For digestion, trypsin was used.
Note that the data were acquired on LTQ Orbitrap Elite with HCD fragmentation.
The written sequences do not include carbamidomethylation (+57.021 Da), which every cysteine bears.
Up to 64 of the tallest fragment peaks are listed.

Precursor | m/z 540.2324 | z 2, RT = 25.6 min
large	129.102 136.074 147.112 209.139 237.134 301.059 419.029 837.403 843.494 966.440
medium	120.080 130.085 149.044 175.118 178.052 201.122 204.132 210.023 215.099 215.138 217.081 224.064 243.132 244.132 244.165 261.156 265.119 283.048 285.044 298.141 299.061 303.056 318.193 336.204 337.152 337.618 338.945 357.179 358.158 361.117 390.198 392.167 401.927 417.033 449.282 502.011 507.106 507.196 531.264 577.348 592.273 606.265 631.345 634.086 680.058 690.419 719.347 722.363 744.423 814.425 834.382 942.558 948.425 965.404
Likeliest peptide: MNDLVDGCR (90%)
PTMs: only the fixed ones
Molecular formula: C41H70N14O16S2
Mass error: -3.1 ppm
Intensity explained: 11%
Bonds covered: 7 of 8
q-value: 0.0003
Residues whose order the peaks leave open: G7-C8
Annotated peaks: 175.118 (y1+) | 361.117 (b3+) | 392.167 (y3+) | 507.196 (y4+) | 606.265 (y5+) | 719.347 (y6+) | 834.382 (y7+) | 948.425 (y8+)